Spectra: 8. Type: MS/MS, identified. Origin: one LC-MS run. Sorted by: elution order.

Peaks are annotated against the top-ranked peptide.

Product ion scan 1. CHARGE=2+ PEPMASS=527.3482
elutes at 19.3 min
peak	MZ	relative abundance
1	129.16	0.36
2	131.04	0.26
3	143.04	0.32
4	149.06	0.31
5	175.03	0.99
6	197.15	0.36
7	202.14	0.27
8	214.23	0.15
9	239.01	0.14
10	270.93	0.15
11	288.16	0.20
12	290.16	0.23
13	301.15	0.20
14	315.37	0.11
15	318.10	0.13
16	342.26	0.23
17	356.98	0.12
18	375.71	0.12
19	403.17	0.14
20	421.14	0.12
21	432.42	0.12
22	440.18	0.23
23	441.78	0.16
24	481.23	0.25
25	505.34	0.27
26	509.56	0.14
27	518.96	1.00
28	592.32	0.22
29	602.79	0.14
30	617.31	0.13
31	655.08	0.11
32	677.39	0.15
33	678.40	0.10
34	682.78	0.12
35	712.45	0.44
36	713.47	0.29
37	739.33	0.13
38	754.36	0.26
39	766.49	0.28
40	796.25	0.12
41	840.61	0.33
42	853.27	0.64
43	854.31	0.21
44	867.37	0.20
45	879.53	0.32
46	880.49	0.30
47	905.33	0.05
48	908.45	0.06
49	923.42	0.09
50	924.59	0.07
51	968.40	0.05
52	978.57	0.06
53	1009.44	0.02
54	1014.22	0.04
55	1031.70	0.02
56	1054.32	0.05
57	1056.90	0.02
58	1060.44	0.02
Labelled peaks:
175.03  y1
712.45  y6
197.15  b2-NH3
840.61  y7
879.53  b8
766.49  b7
342.26  b3
288.16  y2
214.23  b2
356.98  y6++
978.57  y8-H2O
Proposed sequence: GRKPTLILR
Estimated probability: 95%
Lower-ranked matches: n/a
From protein: FH1/FH2 domain-containing protein 1 (FHOD1, Q9Y613)

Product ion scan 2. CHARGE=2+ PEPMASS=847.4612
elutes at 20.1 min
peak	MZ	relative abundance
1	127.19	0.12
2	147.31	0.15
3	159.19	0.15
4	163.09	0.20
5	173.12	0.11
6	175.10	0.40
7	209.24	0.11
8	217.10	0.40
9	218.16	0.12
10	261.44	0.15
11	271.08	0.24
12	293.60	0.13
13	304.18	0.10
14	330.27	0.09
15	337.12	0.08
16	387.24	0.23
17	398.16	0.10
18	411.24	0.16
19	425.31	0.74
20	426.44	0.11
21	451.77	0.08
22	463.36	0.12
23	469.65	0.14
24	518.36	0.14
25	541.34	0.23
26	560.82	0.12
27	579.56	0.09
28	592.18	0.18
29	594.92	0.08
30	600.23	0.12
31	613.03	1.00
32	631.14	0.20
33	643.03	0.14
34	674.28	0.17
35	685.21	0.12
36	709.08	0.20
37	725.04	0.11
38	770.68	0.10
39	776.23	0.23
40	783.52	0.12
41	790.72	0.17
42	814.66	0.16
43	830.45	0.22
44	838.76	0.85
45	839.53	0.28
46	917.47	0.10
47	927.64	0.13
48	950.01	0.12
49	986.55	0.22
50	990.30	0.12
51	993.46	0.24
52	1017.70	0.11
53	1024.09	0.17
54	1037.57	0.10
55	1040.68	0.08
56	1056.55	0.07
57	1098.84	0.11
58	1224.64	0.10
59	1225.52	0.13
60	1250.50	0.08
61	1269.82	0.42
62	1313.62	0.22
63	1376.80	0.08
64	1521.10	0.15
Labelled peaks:
838.76  parent-H2O++
425.31  y3
1269.82  b10
175.10  y1
387.24  b3
426.44  y3 isotope
1017.70  b8
917.47  y7-NH3
Proposed sequence: RTELFLKEHDHLR
Estimated probability: 85%
Lower-ranked matches: something else (confidence 15%)
From protein: Golgi SNAP receptor complex member 1 (GOSR1, O95249)

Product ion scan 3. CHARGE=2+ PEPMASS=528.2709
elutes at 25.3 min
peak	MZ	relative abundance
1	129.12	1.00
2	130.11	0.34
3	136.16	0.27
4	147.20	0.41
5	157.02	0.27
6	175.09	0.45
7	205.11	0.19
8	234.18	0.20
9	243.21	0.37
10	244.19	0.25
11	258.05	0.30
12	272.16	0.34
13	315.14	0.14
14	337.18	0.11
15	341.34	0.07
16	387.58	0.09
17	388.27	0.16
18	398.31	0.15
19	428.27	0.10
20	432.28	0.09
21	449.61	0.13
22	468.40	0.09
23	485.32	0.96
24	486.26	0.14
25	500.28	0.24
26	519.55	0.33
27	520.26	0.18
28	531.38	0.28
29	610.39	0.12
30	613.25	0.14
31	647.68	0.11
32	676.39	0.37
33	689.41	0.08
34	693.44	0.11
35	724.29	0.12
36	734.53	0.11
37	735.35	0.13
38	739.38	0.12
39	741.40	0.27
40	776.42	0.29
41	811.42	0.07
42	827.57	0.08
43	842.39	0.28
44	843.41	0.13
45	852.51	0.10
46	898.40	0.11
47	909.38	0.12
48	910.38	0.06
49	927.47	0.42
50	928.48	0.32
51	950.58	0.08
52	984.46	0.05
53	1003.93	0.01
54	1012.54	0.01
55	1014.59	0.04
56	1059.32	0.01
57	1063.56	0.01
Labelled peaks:
129.12  y1-H2O
927.47  y7
147.20  y1
519.55  parent-H2O++
136.16  Imm-Y
741.40  y6
500.28  y4
234.18  y2
613.25  y5
315.14  b2
909.38  b7
337.18  y3
Proposed sequence: KWQIYCSK
Estimated probability: 90%
Lower-ranked matches: n/a

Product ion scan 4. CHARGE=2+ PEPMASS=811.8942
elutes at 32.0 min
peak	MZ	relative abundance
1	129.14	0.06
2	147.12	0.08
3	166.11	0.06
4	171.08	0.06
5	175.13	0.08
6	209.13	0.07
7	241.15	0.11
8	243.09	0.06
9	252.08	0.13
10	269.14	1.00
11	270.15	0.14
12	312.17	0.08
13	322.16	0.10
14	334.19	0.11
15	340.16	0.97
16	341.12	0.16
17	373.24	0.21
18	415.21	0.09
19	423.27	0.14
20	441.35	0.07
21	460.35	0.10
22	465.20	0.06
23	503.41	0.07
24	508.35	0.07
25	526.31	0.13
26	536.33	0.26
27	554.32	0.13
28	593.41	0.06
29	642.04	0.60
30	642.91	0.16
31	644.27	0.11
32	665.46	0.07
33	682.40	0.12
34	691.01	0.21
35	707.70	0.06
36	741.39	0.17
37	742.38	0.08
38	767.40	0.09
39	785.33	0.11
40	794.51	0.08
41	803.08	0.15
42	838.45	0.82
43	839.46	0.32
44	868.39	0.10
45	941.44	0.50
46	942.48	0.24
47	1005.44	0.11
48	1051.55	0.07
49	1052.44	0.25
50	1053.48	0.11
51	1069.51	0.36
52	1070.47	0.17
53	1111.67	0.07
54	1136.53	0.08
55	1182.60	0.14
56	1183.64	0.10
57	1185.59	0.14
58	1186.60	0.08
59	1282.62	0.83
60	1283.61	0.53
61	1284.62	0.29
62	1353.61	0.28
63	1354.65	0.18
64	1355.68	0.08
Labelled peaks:
340.16  b5
838.45  y8
1283.61  y12
941.44  y9
1069.51  y10
839.46  y8 isotope
1284.62  y12 isotope
536.33  b7-H2O
1052.44  y10-NH3
942.48  y9 isotope
691.01  y13++
373.24  y3
1070.47  y10 isotope
741.39  y7
803.08  parent-H2O++
423.27  b6-H2O
1182.60  y11
554.32  b7
526.31  a7
682.40  b8
1053.48  y10-NH3 isotope
644.27  y6
785.33  b9
322.16  b5-H2O
1183.64  y11 isotope
460.35  y4
767.40  b9-H2O
312.17  a5
742.38  y7 isotope
147.12  y1
665.46  b8-NH3
1051.55  y10-H2O
441.35  b6
243.09  b4
Proposed sequence: AGGGPTLQCPPPSSPEK
Estimated probability: 90%
Lower-ranked matches: n/a
From protein: Membrane-bound acylglycerophosphatidylinositol O-acyltransferase MBOAT7 (MBOAT7, Q96N66)

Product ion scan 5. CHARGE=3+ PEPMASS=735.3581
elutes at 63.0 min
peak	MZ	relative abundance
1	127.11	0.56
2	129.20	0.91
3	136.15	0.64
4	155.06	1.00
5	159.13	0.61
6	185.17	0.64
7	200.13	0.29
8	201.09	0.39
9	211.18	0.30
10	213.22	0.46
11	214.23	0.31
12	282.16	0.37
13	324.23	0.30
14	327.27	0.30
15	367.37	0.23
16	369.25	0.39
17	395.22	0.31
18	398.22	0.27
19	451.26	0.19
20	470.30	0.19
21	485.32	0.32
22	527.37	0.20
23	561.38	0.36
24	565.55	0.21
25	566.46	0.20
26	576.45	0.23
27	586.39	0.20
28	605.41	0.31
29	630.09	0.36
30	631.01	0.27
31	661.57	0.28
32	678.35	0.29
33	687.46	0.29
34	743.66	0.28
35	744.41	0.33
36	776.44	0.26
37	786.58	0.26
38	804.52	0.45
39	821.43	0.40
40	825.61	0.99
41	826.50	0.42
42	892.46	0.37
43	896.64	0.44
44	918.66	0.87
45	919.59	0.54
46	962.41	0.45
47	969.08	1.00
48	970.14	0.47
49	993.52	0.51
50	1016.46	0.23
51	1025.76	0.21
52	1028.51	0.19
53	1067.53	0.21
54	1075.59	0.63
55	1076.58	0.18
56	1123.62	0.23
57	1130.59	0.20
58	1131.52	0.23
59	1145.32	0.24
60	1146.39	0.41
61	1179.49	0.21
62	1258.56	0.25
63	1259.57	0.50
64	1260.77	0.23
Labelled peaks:
155.06  b2
969.08  y18++
825.61  y16++
918.66  y17++
136.15  Imm-Y
159.13  Imm-W
127.11  a2
993.52  y10
821.43  y8
369.25  b4
892.46  y9
630.09  y13++
324.23  y6++
687.46  y14++
1258.56  y13
576.45  y5
1025.76  y19++
527.37  a5
1130.59  y11
Proposed sequence: GPLTWYLDGAHTASSAQACVR
Estimated probability: 90%
Lower-ranked matches: n/a
From protein: Folylpolyglutamate synthase, mitochondrial (FPGS, Q05932)

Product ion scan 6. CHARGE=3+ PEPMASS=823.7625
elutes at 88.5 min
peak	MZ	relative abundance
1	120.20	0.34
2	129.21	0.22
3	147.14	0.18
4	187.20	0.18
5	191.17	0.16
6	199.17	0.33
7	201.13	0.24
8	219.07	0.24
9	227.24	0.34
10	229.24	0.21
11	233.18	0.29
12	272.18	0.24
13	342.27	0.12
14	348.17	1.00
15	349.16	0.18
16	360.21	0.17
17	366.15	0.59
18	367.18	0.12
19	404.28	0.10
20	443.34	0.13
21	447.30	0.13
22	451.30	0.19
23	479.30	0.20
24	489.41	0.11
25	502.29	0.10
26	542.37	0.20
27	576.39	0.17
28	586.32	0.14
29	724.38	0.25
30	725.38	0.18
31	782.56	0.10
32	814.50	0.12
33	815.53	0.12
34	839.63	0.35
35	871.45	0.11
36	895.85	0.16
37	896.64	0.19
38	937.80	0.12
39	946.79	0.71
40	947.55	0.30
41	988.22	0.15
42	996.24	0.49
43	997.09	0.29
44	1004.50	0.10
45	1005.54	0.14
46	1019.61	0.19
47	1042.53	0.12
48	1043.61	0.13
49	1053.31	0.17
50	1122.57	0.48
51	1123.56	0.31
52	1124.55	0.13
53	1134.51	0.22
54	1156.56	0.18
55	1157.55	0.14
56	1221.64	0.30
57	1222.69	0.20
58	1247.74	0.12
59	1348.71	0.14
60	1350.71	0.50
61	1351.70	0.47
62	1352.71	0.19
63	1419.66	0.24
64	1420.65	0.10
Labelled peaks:
348.17  b3-H2O
946.79  y17++
366.15  b3
1350.71  y12
996.24  y18++
1122.57  y10
1351.70  y12 isotope
839.63  y15++
120.20  Imm-F
1123.56  y10 isotope
1221.64  y11
201.13  b2-H2O
219.07  b2
1222.69  y11 isotope
479.30  b4
1019.61  y9
147.14  y1
576.39  y5
191.17  a2
895.85  y16++
1043.61  y19-H2O++
367.18  b3 isotope
489.41  y4
782.56  y14++
Proposed sequence: MSFLVTLNNVEVCSENISTLKK
Estimated probability: 90%
Lower-ranked matches: n/a
From protein: Conserved oligomeric Golgi complex subunit 4 (COG4, Q9H9E3)

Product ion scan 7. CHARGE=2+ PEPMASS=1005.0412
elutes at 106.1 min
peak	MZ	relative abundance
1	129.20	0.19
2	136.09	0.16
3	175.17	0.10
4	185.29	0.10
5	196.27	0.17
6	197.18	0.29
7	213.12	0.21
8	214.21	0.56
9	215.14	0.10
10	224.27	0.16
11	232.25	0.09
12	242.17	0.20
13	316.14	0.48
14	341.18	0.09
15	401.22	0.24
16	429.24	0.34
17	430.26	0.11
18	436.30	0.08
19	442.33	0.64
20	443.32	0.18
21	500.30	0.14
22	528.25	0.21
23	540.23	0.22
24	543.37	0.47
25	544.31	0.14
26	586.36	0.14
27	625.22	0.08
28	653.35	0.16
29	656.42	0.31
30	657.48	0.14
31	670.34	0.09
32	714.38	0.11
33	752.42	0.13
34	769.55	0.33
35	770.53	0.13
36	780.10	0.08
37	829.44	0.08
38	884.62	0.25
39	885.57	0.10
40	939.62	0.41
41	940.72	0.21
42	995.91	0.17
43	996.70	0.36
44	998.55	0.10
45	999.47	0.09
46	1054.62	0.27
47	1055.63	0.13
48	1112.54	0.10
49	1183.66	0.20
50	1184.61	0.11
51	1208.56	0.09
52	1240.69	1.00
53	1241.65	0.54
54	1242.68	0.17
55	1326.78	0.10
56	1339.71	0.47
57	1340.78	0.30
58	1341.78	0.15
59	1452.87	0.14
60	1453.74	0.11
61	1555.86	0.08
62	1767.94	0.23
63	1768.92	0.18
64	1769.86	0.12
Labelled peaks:
1240.69  y12
442.33  y4
214.21  a2
1241.65  y12 isotope
1339.71  y13
543.37  y5
939.62  y9
769.55  y7
656.42  y6
1340.78  y13 isotope
1054.62  y10
884.62  y17++
1767.94  y17
540.23  b5-NH3
940.72  y9 isotope
242.17  b2
1183.66  y11
1768.92  y17 isotope
443.32  y4 isotope
995.91  parent-H2O++
653.35  b6-NH3
224.27  b2-H2O
544.31  y5 isotope
1452.87  y14
657.48  y6 isotope
1055.63  y10 isotope
752.42  b7-NH3
770.53  y7 isotope
1453.74  y14 isotope
1184.61  y11 isotope
175.17  y1
232.25  y2
670.34  b6
436.30  b4-H2O
1555.86  y15
Proposed sequence: QLPDCIVGEDGLILTPLGR
Estimated probability: 90%
Lower-ranked matches: n/a
From protein: Sphingomyelin phosphodiesterase 4 (SMPD4, Q9NXE4)

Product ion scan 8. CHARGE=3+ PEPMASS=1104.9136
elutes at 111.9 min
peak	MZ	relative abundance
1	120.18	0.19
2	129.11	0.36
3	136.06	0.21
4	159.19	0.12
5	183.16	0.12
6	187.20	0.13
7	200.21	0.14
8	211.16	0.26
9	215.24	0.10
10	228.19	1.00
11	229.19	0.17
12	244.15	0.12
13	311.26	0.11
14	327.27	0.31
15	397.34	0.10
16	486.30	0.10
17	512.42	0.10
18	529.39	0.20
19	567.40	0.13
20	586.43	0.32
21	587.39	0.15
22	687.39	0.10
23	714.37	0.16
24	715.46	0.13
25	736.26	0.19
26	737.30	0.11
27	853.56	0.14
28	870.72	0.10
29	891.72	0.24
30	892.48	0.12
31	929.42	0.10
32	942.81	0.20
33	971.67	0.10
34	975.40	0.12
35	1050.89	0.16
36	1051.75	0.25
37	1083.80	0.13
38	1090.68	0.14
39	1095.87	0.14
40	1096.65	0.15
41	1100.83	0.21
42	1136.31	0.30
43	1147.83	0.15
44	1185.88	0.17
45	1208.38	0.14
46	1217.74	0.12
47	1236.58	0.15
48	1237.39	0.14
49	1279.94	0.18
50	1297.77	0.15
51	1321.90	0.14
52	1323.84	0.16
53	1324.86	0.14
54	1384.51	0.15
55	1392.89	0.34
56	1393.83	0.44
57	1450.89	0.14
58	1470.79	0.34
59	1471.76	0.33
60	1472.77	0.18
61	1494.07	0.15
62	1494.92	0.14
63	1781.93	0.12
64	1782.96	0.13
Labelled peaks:
228.19  b2
129.11  y1-H2O
1470.79  y14
1392.89  y27++
1471.76  y14 isotope
327.27  b3
1136.31  y22++
211.16  b2-NH3
891.72  y17++
1100.83  y21++
529.39  b5
736.26  y14++
120.18  Imm-F
1279.94  y25++
1185.88  y23++
1236.58  y12 or y24++
1494.07  y29++
1096.65  b11-NH3
853.56  y25+++
200.21  a2
1090.68  b21++
1782.96  y17 isotope
567.40  y11++
1781.93  y17
397.34  b4-NH3
687.39  y13++
Proposed sequence: VQVSDPESTVAVAFTPTIPHCSMATLIGLSIK
Estimated probability: 90%
Lower-ranked matches: n/a
From protein: Cytosolic iron-sulfur assembly component 2B (CIAO2B, Q9Y3D0)

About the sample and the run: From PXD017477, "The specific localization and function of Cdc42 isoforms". The specimen is from Homo sapiens. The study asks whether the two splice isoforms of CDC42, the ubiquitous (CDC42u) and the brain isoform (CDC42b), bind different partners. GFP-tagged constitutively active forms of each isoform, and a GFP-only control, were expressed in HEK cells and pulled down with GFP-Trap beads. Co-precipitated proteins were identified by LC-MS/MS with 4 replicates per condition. The sample: strain: HEK; material: cell lysate; extract: GFP-Trap immunoprecipitation, on-bead trypsin/LysC digest; time: 2 days after transfection. The proteins were cleaved with trypsin. The instrument was Orbitrap Fusion, and the fragmentation method was HCD. Low-resolution MS/MS; allow 0.5 m/z on fragment masses.